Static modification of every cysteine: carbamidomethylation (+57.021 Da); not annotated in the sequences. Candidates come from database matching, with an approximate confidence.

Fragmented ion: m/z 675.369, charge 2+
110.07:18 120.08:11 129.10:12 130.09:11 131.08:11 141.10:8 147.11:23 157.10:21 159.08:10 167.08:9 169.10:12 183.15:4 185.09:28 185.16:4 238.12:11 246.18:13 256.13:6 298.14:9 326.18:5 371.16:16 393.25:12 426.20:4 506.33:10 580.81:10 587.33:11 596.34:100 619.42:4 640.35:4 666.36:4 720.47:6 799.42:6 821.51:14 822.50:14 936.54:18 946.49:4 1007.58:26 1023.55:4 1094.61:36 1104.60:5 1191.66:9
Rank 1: ASPSADTTILFVK
Assignment confidence: almost certain
Mods: none | Calculated monoisotopic mass: 1348.7238 Da | Cleavages seen: 11 of 12 | Source protein: Translocon-associated protein subunit alpha (SSR1, P43307) | Location: 79-91 | Species: Homo sapiens | Observed mass: 1348.723 Da | Order not fixed by the main ion series: A1-S2
Matched peaks:
120.08: imm. F
129.10: y1-H2O
130.09: y1-NH3
131.08: a2
147.11: y1
157.10: SP-CO internal
159.08: b2
167.08: SP-H2O internal
185.09: SP internal
238.12: b3-H2O
246.18: y2
256.13: b3
371.16: PSAD internal
393.25: y3
506.33: y4
587.33: y11-H2O²⁺
596.34: y11²⁺
619.42: y5
666.36: parent-H2O²⁺
720.47: y6
821.51: y7
936.54: y8
1007.58: y9
1094.61: y10
1191.66: y11

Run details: The biological material was derived from Homo sapiens. Recorded for this sample: method: Q Exactive, LC-MS/MS. MS2 fragmentation method: HCD.